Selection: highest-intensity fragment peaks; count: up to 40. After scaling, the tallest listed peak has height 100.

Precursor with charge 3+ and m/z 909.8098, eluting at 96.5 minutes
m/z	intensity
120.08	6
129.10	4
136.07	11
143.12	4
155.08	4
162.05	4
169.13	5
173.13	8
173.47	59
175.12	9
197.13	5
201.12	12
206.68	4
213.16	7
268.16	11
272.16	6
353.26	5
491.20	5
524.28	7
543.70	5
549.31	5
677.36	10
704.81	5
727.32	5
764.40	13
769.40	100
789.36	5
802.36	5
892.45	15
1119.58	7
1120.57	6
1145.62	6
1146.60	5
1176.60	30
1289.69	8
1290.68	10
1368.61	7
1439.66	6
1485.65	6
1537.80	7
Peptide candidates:
* SLAPVSFSSYGQTLLGGGLQSGAGLGFR - fairly high, 90%
Elemental formula: C122H191N33O38; Error: +1.8 ppm; Matched intensity: 36%; Protein match: Type I cytoskeletal 47 kDa-like isoform X1 (ROHU_037179, A0A498M162); Protein's organism: Labeo rohita; Precursor neutral mass: 2726.408 Da
Fragment annotation: 1176.60 y13; 892.45 y9; 764.40 y8; 201.12 b2; 268.16 internal APV; 136.07 imm. Y; 1290.68 y14 M+1; 677.36 y7; 175.12 y1; 1289.69 y14; 173.13 a2; 1119.58 y12; 120.08 imm. F; 272.16 b3; 549.31 y5

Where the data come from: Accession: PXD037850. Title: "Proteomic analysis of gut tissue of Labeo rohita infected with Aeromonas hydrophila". Organism of origin: Labeo rohita. Experimental condition: material: intestine tissue; treatment: vehicle (PBS injection); time: 48 hours post infection. The proteins underwent trypsin digestion. Peptides were fragmented with HCD and the spectra were recorded on Orbitrap Fusion.